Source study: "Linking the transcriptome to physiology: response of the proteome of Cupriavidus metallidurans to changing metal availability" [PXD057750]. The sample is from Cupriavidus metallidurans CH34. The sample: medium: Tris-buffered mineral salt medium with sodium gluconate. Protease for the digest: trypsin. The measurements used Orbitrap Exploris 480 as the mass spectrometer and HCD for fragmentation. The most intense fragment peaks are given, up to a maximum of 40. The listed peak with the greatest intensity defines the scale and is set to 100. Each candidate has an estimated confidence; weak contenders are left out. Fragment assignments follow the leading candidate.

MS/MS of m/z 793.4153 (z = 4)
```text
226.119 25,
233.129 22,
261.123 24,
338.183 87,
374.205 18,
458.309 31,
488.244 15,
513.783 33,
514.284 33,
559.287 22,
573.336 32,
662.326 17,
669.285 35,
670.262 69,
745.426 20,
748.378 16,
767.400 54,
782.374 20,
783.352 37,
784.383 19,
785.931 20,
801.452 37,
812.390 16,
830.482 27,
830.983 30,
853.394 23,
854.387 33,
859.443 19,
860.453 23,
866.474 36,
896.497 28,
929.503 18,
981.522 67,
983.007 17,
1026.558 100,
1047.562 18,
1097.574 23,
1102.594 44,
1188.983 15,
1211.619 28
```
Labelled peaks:
  338.18 y_2
  662.33 y_12++
  670.26 y_5
  745.43 b_15++
  783.35 y_6
  830.48 b_17++
  830.98 b_17++ isotope
  854.39 y_7
  929.50 y_27+++
  981.52 b_21++
  1102.59 b_23++
Interpretation: ALEASTKPIVAAIHSVAMGGGLELALGC[Carbamidomethyl]N[Deamidated]YR
Confidence in the match: 90%
Modified residues: carbamidomethylation on C28 and deamidation on N29
Chemical formula: C138H228N38O43S2
Mass error: +1.8 ppm
Bonds covered: 10 of 30
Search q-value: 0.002
Protein: Fused 3-hydroxybutyryl-CoA epimerase and delta(3)-cis-delta(2)-trans-enoyl-CoA isomerase and enoyl-CoA hydratase 3-hydroxyacyl-CoA dehydrogenase (fadB, Q1LM92)
Position in protein: 83-113
Protein's organism: Cupriavidus metallidurans
Measured neutral mass: 3169.632 Da